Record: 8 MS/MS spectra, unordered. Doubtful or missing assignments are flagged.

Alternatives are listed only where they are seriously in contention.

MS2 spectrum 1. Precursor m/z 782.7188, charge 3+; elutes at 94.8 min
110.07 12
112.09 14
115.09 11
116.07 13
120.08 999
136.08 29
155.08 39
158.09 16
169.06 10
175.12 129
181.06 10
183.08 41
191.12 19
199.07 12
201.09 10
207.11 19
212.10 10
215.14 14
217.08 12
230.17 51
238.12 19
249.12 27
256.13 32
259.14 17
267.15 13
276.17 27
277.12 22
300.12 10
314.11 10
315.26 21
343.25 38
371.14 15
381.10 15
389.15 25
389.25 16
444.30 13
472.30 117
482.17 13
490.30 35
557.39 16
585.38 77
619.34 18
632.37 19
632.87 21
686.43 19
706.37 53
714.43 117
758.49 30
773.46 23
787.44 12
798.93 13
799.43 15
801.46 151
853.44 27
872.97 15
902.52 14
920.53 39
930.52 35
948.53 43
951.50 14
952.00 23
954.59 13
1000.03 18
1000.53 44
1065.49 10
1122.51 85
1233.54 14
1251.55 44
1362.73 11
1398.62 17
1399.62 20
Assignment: (+229.16)-IEIESFFEGD(-18.01)DFSETLTR
Conf.: 0.45
Alternatives: (+229.16)-IEIESFFEGDD(-18.01)FSETLTR (confidence 0.45)
Species: Drosophila melanogaster | Observed mass: 2345.135 Da
Ion assignments, assuming the first: {"112.09": "imm R-17", "120.08": "imm F", "158.09": "y1-17", "175.12": "y1", "199.07": "int ES-18", "215.14": "int TL", "217.08": "int ES", "230.17": "cleaved tag", "249.12": "int FE-28", "259.14": "y2-17", "276.17": "y2", "277.12": "int FE", "315.26": "a1", "343.25": "b1", "389.25": "y3", "444.30": "a2", "472.30": "b2", "490.30": "y4", "557.39": "a3", "585.38": "b3", "619.34": "y5", "686.43": "a4", "706.37": "y6", "714.43": "b4", "773.46": "a5", "801.46": "b5", "853.44": "y7", "920.53": "a6", "930.52": "b6-18", "948.53": "b6", "1065.49": "y9", "1122.51": "y10", "1233.54": "y11-18", "1251.55": "y11", "1398.62": "y12", "1399.62": "y12 isotope"}

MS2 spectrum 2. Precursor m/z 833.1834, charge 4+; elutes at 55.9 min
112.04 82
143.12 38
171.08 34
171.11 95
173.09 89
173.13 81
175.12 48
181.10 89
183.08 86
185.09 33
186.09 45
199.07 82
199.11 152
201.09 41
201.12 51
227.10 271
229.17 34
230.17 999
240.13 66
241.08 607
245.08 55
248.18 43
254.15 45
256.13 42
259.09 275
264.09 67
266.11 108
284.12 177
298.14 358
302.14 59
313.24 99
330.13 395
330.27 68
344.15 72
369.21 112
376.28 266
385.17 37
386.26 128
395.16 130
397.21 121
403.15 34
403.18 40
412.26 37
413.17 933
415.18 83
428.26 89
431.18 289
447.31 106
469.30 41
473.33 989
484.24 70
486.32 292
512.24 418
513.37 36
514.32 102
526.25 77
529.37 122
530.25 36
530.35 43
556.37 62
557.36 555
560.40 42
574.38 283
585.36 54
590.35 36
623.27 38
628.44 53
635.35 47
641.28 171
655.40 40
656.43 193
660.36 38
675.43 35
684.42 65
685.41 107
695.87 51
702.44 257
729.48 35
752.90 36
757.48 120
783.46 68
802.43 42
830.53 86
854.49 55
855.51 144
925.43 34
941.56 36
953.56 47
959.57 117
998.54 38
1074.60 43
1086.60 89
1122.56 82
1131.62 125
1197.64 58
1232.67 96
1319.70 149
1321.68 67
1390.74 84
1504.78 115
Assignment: (+229.16)-ASTPSK(+229.16)DSNTSQSTASSTPTTSAGPGSK(+229.16) selected as M+2
Conf.: 0.30
Alternatives: (+229.16)-K(+229.16)SSNASMGGSGAGSSGGGASTSAASRGATPK(+229.16) selected as M+1 (confidence 0.25)
Observed mass: 3328.704 Da (M+2 peak)
Ion assignments, assuming the first: {"230.17": "cleaved tag", "376.28": "y1", "660.36": "y12^2+", "1131.62": "y10", "1319.70": "y12"}

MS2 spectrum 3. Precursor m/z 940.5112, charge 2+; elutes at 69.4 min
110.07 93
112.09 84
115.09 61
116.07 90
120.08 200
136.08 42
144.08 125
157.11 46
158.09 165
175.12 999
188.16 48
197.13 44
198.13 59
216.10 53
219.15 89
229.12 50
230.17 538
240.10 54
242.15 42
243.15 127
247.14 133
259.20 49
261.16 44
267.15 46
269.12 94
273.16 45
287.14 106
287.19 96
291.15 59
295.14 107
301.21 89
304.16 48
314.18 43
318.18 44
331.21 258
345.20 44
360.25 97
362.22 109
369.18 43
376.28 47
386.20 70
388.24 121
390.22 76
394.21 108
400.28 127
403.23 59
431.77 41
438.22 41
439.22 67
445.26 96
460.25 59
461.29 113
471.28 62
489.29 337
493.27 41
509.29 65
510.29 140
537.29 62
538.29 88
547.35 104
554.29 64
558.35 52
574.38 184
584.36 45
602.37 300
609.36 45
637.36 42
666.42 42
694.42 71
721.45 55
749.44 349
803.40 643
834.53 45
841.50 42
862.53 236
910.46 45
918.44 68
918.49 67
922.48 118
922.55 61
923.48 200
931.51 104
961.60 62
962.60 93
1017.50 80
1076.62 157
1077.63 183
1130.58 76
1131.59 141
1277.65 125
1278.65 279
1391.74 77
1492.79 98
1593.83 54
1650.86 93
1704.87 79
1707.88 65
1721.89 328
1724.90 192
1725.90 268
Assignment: (+229.16)-GTTIFLVDSQQEGVR selected as M+1
Conf.: 0.99
Alternatives: none close
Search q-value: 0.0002 | Species: Drosophila melanogaster | Observed mass: 1879.008 Da (M+1 peak) | Stretches of unproven order: S9-Q11, G13-V14
Ion assignments: {"112.09": "imm R-17", "120.08": "imm F", "157.11": "y1-18", "158.09": "y1-17", "175.12": "y1", "216.10": "int SQ", "230.17": "cleaved tag", "259.20": "a1", "261.16": "int IF", "287.19": "b1", "314.18": "y3-17", "331.21": "y3", "360.25": "a2", "388.24": "b2", "460.25": "y4", "461.29": "a3", "471.28": "b3-18", "489.29": "b3", "574.38": "a4", "584.36": "b4-18", "602.37": "b4", "721.45": "a5", "749.44": "b5", "803.40": "y7", "834.53": "a6", "862.53": "b6", "918.44": "y8", "961.60": "b7", "962.60": "b7 isotope", "1017.50": "y9", "1076.62": "b8", "1077.63": "b8 isotope", "1130.58": "y10", "1131.59": "y10 isotope", "1277.65": "y11", "1278.65": "y11 isotope"}

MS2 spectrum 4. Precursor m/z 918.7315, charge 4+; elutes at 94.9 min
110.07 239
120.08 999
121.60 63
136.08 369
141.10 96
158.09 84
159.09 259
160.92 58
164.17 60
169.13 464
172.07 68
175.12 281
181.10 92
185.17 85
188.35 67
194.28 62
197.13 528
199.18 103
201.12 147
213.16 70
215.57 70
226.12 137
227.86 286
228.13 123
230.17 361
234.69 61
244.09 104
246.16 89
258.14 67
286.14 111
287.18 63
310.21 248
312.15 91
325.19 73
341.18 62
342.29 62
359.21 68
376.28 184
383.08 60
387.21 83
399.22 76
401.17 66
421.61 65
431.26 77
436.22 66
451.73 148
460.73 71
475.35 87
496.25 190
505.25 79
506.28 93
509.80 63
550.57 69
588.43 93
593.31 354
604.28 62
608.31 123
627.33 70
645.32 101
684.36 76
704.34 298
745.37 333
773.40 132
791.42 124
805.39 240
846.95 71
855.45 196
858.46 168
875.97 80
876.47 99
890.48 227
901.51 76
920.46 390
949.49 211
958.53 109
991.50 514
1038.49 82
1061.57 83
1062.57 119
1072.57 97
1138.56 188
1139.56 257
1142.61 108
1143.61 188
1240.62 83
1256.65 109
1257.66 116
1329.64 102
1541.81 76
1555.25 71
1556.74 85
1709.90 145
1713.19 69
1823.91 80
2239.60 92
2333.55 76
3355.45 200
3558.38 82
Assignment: (+229.16)-EFSPTEAFPVLLGDIDPAGNLNANVIHQFSAR selected as M+3
Conf.: 0.75
Alternatives: (+229.16)-EFSPTEAFPVLLGDIDPAGN(+0.98)LNANVIHQFSAR selected as M+2 (confidence 0.05)
Species: Drosophila melanogaster | Observed mass: 3670.897 Da (M+3 peak)
Ion assignments, assuming the first: {"110.07": "imm H", "120.08": "imm F", "158.09": "y1-17", "175.12": "y1", "226.12": "int PAG", "230.17": "cleaved tag", "246.16": "y2", "286.14": "int SPT", "310.21": "int PVL", "359.21": "b1", "399.22": "int LLGD", "401.17": "int GDID", "506.28": "b2", "593.31": "b3", "608.31": "y5", "745.37": "y6", "773.40": "b5-18", "791.42": "b5", "858.46": "y7", "920.46": "b6", "991.50": "b7", "1138.56": "b8", "1139.56": "b8 isotope", "1142.61": "y10", "1143.61": "y10 isotope", "1256.65": "y11", "1257.66": "y24-17^2+", "1823.91": "y17"}

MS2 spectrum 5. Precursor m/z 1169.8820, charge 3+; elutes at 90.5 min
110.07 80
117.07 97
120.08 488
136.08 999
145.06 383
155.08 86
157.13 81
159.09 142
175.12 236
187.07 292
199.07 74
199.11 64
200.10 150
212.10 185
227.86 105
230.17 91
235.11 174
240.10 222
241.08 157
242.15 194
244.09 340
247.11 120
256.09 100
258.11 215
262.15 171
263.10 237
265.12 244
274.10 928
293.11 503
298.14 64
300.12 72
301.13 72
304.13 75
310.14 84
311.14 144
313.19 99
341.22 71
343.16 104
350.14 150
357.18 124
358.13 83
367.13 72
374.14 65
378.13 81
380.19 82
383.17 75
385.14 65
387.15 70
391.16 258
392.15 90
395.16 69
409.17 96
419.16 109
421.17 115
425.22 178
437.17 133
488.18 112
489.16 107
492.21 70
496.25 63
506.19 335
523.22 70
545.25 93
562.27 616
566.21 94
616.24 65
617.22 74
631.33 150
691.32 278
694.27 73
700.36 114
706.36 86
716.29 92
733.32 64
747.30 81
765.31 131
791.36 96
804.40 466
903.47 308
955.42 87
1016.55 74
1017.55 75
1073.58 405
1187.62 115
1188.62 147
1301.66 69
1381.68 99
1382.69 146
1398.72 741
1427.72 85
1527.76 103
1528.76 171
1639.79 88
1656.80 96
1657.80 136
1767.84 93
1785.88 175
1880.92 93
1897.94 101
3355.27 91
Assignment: SGEYEQAIQDFDQVLQEEPNNGLVLEHYSR
Conf.: 0.99
Alternatives: none close
Precursor mass error: +0.4 ppm | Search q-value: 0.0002 | Species: Drosophila melanogaster | Observed mass: 3506.624 Da | Stretches of unproven order: S1-G2, I8-V14, L15-Q16
Ion assignments: {"110.07": "imm H", "117.07": "a2", "120.08": "imm F", "136.08": "imm Y", "145.06": "b2", "175.12": "y1", "187.07": "int GE", "200.10": "int QA", "212.10": "int PN", "235.11": "int DF-28", "240.10": "int EQ-18", "242.15": "int IQ", "244.09": "int QD", "256.09": "b3-18", "258.11": "int EQ", "262.15": "y2", "263.10": "int DF", "265.12": "int EY-28", "274.10": "b3", "293.11": "int EY", "301.13": "int HY", "313.19": "int QAI", "341.22": "int QVL", "343.16": "int DQV", "350.14": "int GEY", "357.18": "int IQD", "378.13": "int DFD", "380.19": "int LEH", "383.17": "int PNNG", "387.15": "int QEE", "391.16": "int QDF", "409.17": "a4", "419.16": "b4-18", "421.17": "int YEQ", "425.22": "y3", "437.17": "b4", "492.21": "int YEQA", "496.25": "int PNNGL", "506.19": "int QDFD", "545.25": "y4-17", "562.27": "y4", "566.21": "b5", "691.32": "y5", "694.27": "b6", "747.30": "b7-18", "765.31": "b7", "804.40": "y6", "903.47": "y7", "1016.55": "y8", "1017.55": "y8 isotope", "1073.58": "y9", "1187.62": "y10", "1188.62": "y10 isotope", "1301.66": "y11", "1381.68": "y12-17", "1382.69": "y12-17 isotope", "1398.72": "y12", "1527.76": "y13", "1528.76": "y13 isotope", "1639.79": "y14-17", "1656.80": "y14", "1657.80": "y14 isotope", "1767.84": "y15-17", "1880.92": "y16-17", "1897.94": "y16"}

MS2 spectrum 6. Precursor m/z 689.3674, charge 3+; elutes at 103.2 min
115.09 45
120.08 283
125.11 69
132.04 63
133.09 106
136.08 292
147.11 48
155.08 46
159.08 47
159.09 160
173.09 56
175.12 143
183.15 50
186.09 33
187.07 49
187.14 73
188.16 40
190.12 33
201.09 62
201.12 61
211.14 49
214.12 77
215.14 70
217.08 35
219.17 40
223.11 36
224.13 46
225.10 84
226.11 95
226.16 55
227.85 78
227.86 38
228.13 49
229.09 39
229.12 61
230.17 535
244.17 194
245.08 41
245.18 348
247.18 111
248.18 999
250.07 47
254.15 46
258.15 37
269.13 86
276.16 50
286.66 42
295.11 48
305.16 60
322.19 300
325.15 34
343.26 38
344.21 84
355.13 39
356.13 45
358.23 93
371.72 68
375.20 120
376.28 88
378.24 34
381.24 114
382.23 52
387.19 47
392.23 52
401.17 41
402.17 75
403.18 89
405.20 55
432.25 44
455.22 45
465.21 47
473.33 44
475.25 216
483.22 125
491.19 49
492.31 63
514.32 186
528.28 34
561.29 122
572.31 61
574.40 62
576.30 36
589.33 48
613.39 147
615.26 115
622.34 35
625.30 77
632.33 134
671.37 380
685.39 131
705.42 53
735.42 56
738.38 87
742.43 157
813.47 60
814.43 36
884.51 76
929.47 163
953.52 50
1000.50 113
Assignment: (+229.16)-NMPLEDAITLISTDFR selected as M+1
Conf.: 0.99
Alternatives: none close
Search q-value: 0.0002 | Species: Drosophila melanogaster | Observed mass: 2065.080 Da (M+1 peak) | Stretches of unproven order: I8-L10, S12-D14
Ion assignments: {"120.08": "imm F", "175.12": "y1", "230.17": "cleaved tag", "305.16": "y2-17", "322.19": "y2", "344.21": "b1", "475.25": "b2", "572.31": "b3", "625.30": "y5", "685.39": "b4", "738.38": "y6", "814.43": "b5", "929.47": "b6", "1000.50": "b7"}

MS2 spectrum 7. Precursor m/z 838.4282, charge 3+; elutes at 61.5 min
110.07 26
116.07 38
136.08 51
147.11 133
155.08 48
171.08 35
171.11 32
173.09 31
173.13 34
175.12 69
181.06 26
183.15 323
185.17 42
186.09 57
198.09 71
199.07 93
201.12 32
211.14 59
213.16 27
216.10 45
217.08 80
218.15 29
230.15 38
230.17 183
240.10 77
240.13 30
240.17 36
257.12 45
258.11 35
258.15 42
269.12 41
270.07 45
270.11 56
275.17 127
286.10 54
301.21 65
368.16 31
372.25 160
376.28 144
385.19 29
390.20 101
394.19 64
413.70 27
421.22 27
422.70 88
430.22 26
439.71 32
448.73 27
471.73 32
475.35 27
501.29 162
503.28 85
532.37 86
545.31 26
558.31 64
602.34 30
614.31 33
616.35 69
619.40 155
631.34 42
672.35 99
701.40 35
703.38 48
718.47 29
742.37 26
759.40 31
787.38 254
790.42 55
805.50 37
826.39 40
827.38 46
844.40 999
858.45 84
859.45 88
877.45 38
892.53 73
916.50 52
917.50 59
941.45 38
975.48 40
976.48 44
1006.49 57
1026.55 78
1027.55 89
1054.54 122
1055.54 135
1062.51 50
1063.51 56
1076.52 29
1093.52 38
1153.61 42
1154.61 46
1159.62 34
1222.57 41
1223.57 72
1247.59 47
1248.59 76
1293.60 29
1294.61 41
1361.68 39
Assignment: (+229.16)-VSAESSSESEAQSISSVSGVK(+229.16)
Conf.: 0.90
Alternatives: none close
Precursor mass error: -11.2 ppm | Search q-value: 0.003 | Species: Drosophila melanogaster | Observed mass: 2512.263 Da | Stretches of unproven order: V1-E4, Q12-I14
Ion assignments: {"230.17": "cleaved tag", "376.28": "y1", "475.35": "y2", "532.37": "y3", "616.35": "b4", "619.40": "y4", "703.38": "b5", "718.47": "y5", "790.42": "b6", "805.50": "y6", "877.45": "b7", "892.53": "y7", "1006.49": "b8", "1093.52": "b9", "1222.57": "b10", "1293.60": "b11", "1294.61": "b11 isotope"}

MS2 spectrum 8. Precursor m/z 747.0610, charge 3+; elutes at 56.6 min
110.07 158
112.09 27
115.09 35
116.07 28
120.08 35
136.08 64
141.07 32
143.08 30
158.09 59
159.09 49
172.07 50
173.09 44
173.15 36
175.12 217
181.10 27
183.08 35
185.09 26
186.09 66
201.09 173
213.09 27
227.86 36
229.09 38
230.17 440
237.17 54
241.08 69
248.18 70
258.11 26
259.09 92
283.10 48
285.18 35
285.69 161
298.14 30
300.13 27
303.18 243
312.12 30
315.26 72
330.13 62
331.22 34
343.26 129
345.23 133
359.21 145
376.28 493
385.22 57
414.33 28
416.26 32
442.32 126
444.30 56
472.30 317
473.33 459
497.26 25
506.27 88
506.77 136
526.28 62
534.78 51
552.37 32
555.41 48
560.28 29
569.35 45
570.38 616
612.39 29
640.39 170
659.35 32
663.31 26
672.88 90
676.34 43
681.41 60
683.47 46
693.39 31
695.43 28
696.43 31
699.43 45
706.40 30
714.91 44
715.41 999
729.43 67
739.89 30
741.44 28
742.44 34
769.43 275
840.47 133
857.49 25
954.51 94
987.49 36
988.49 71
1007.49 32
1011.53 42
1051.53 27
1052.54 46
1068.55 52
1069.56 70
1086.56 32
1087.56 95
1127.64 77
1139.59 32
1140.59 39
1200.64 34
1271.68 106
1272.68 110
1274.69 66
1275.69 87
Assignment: (+229.16)-ELPAEANGGAEEAAEPPK(+229.16) selected as M+1
Conf.: 0.99
Alternatives: none close
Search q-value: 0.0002 | Species: Drosophila melanogaster | Observed mass: 2238.161 Da (M+1 peak) | Stretches of unproven order: E11-A14
Ion assignments: {"186.09": "int GGA", "229.09": "int NGG", "230.17": "cleaved tag", "237.17": "y2^2+", "258.11": "int GAE", "285.69": "y3^2+", "298.14": "int PAE", "300.13": "int ANGG", "312.12": "int AEE-18", "330.13": "int AEE", "331.22": "a1", "359.21": "b1", "376.28": "y1", "444.30": "a2", "472.30": "b2", "473.33": "y2", "552.37": "y3-18", "569.35": "b3", "570.38": "y3", "612.39": "a4", "640.39": "b4", "681.41": "y4-18", "699.43": "y4", "741.44": "a5", "742.44": "a5 isotope", "769.43": "b5", "840.47": "b6", "954.51": "b7", "1011.53": "b8", "1051.53": "b9-17", "1052.54": "b9-17 isotope", "1068.55": "b9", "1069.56": "b9 isotope", "1139.59": "b10", "1140.59": "b10 isotope"}

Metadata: Organism: Drosophila melanogaster. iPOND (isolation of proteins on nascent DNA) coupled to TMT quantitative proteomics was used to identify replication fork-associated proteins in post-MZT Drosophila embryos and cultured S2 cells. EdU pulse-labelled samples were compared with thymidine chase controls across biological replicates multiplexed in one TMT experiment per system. Sample details: extract: iPOND streptavidin pull-down of EdU-labelled nascent chromatin; multiplexed conditions: EdU pulse and thymidine chase replicates. The digestion used trypsin. Fragmentation was carried out by HCD.